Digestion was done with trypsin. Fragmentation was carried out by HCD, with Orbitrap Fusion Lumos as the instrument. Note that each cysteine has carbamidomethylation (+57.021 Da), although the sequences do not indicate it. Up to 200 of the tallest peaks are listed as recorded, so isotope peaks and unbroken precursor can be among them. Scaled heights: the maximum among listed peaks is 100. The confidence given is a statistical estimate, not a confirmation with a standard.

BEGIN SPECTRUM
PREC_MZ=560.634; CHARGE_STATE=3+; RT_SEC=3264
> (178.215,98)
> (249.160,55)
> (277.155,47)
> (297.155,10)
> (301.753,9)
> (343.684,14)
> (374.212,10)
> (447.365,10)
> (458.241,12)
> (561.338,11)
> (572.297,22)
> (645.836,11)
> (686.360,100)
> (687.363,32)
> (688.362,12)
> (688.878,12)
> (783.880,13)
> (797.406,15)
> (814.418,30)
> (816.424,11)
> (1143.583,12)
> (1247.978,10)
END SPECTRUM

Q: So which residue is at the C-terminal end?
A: The residue is arginine (R).

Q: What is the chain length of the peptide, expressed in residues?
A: 13 amino acid residues.

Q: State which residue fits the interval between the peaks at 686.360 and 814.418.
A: Difference 128.058, in line with glutamine (Q) (residue mass 128.059).

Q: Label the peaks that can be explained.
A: [(374.212, "y3"), (686.360, "y6"), (343.684, "y6²⁺"), (814.418, "y7"), (1143.583, "y9"), (572.297, "y9²⁺"), (645.836, "y10²⁺"), (277.155, "b2"), (249.160, "a2"), (687.363, "y6 iso1"), (688.362, "y6 iso2")]

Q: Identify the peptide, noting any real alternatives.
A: YLLFSK(+114.04)QPSQAQR, probability 99%